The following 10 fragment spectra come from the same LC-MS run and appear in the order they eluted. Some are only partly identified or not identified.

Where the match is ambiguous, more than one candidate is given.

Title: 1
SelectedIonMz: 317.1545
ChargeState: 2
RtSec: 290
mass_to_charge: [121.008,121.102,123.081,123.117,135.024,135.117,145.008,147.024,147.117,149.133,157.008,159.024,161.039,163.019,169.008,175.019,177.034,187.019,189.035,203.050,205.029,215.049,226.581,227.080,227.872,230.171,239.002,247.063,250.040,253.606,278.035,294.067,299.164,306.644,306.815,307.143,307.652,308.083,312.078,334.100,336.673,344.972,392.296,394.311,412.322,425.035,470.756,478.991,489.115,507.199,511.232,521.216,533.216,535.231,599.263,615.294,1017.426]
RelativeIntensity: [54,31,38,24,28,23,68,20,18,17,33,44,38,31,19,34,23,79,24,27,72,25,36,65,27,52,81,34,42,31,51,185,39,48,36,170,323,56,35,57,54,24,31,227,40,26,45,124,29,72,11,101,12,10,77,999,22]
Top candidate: unidentified

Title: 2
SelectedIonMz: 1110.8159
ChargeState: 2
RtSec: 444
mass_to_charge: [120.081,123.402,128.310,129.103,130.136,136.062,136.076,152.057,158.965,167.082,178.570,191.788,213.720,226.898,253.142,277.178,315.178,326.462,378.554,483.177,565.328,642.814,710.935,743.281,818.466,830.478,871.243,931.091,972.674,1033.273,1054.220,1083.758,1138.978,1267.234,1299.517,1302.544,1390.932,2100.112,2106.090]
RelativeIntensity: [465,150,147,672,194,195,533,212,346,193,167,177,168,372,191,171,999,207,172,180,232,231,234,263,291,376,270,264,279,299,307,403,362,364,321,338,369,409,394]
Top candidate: no confident match

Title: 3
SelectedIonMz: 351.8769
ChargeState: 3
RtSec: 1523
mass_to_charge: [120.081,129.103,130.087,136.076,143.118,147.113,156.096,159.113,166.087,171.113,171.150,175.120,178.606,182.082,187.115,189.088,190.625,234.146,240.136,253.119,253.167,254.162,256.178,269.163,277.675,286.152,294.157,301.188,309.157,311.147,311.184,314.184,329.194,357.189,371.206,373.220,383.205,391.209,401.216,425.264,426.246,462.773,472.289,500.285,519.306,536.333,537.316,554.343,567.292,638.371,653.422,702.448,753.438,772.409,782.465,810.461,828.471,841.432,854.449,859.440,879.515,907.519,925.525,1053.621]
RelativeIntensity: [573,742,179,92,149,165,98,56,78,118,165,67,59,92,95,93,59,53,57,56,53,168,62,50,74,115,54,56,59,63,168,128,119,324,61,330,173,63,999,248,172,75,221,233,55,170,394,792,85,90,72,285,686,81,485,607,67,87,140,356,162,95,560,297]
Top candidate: KENKPGKPR
Confidence: 0.80
Fragment assignments:
175.12	y1
240.14	b2-H2O
254.16	y2-H2O
269.16	y5-NH3 2+
277.68	y5 2+
472.29	a4
500.29	b4
537.32	y5-NH3
554.34	y5
879.52	b8
907.52	y8-H2O
925.53	y8
1053.62	precursor

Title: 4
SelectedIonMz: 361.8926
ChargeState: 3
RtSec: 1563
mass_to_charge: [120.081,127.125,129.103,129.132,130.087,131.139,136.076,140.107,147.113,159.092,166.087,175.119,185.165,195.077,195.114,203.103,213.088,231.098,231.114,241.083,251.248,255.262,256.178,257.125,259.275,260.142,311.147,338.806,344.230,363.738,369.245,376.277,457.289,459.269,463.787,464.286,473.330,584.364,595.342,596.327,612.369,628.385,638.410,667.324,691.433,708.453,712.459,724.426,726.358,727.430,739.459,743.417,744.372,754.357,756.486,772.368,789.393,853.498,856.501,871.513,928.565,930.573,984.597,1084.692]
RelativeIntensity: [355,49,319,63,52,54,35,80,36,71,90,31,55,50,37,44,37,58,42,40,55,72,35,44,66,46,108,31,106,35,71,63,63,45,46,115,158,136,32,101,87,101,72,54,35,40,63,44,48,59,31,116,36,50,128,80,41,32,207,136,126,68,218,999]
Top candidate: not identified

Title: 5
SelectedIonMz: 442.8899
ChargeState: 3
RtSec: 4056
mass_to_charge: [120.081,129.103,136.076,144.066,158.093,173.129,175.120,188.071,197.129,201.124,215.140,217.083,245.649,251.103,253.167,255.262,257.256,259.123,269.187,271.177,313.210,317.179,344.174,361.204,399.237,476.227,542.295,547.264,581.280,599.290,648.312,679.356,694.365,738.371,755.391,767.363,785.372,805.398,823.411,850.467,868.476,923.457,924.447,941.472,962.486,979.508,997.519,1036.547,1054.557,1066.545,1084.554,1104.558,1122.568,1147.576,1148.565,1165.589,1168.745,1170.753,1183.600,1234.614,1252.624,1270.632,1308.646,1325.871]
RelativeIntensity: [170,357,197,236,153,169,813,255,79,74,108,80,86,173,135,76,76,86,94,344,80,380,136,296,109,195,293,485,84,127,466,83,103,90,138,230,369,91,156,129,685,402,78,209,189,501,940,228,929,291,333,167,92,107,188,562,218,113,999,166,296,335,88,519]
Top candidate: not identified

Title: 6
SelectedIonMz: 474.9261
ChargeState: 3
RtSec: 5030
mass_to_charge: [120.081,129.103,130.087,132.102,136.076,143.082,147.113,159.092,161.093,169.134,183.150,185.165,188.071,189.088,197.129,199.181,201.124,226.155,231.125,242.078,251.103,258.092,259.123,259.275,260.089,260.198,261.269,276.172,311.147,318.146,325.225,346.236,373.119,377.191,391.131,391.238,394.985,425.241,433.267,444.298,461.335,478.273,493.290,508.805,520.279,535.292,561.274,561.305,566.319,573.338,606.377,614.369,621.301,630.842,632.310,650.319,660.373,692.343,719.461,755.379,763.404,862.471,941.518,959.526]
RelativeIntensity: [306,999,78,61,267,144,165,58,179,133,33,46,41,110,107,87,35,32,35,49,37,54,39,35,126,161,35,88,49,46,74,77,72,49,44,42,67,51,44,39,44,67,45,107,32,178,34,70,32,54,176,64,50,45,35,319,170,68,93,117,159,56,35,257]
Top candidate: STFKPVIDGSMLK
Confidence: 0.99
Bonds covered: 10 of 12
Fragment assignments:
120.08	imm. F
129.10	y1-H2O
130.09	y1-NH3
147.11	y1
161.09	a2
189.09	b2
231.13	y4-NH3 2+
242.08	internal-DGS-H2O
260.09	internal-DGS
260.20	y2
318.15	b3-H2O
325.23	internal-KPV
391.13	internal-DGSM
391.24	y3
425.24	internal-PVID
478.27	y4
535.29	y5
561.31	b5
632.31	y6-H2O
650.32	y6
660.37	b6
763.40	y7
862.47	y8
941.52	y9-H2O
959.53	y9

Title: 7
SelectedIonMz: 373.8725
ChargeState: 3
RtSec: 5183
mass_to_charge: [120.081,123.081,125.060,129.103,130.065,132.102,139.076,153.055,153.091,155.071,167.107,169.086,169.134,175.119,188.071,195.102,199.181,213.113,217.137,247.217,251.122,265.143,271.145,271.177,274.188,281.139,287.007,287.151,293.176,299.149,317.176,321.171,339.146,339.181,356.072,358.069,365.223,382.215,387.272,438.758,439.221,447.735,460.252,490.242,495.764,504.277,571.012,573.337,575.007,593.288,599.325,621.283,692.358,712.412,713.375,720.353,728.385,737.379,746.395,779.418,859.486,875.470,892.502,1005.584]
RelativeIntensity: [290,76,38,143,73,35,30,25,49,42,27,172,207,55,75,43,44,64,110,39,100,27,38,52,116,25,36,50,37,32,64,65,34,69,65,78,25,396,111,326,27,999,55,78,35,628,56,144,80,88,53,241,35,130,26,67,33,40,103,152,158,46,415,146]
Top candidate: no peptide assigned

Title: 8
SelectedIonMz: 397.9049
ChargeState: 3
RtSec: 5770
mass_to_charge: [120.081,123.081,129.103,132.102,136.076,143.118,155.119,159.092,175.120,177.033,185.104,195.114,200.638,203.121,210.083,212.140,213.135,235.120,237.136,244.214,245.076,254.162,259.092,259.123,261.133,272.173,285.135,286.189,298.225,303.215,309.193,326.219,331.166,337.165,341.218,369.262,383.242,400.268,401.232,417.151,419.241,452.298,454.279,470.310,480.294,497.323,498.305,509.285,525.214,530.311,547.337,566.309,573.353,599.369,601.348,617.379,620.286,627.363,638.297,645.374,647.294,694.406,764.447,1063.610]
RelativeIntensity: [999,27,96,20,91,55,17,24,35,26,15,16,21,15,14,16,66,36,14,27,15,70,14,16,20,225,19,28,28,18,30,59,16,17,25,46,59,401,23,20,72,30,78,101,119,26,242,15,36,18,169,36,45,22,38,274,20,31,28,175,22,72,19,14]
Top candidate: unidentified

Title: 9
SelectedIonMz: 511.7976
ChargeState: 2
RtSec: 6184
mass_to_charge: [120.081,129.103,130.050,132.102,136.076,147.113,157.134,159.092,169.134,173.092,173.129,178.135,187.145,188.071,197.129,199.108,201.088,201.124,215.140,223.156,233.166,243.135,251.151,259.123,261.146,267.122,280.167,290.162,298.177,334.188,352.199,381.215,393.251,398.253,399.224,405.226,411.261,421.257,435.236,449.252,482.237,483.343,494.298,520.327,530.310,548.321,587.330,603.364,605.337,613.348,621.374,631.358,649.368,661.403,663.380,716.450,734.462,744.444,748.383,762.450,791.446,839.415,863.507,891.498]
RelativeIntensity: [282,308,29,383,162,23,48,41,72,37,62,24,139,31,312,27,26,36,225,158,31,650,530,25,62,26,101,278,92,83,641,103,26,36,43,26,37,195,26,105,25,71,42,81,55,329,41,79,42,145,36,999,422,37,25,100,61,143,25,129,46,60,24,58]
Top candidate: HLTPVTLEL
Confidence: 0.98
Bonds covered: 7 of 8
Fragment assignments:
132.10	y1
169.13	internal-PV-CO
173.13	internal-VT-CO
187.15	internal-LT-CO
197.13	internal-PV
199.11	internal-TP
201.12	internal-VT
215.14	internal-LT
223.16	a2
243.14	y2-H2O
251.15	b2
261.15	y2
280.17	internal-TPV-H2O
298.18	internal-TPV
334.19	b3-H2O
352.20	b3
399.22	internal-TPVT
411.26	internal-LTPV
421.26	a4
449.25	b4
520.33	a5
530.31	b5-H2O
548.32	b5
621.37	a6
631.36	b6-H2O
649.37	b6
734.46	a7
744.44	b7-H2O
762.45	b7
863.51	a8
891.50	b8

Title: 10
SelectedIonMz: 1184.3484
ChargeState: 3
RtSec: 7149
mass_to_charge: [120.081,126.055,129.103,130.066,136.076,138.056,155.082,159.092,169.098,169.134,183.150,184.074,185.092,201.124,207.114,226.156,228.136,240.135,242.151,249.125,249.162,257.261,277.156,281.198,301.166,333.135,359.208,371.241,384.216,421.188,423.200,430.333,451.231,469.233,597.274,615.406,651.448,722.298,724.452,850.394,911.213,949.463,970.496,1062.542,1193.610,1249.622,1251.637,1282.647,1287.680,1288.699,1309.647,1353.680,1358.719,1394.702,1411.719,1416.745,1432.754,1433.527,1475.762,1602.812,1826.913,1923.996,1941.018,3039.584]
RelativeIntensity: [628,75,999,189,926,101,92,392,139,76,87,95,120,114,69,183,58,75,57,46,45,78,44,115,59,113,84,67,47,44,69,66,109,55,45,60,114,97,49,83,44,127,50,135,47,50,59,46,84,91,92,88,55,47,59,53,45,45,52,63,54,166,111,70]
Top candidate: unknown

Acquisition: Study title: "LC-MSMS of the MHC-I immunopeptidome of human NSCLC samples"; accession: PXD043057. Organism: Homo sapiens. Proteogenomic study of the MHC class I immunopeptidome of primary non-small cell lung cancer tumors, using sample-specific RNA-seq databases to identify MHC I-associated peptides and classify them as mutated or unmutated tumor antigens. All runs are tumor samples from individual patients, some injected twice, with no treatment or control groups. Sample details: material: lung tumor tissue; clinical group: non-small cell lung carcinoma; extract: MHC class I immunoprecipitation (W6/32), eluted peptides. Note that the peptides were measured with no protease digestion. The mass spectrometer used for acquisition was orbitrap.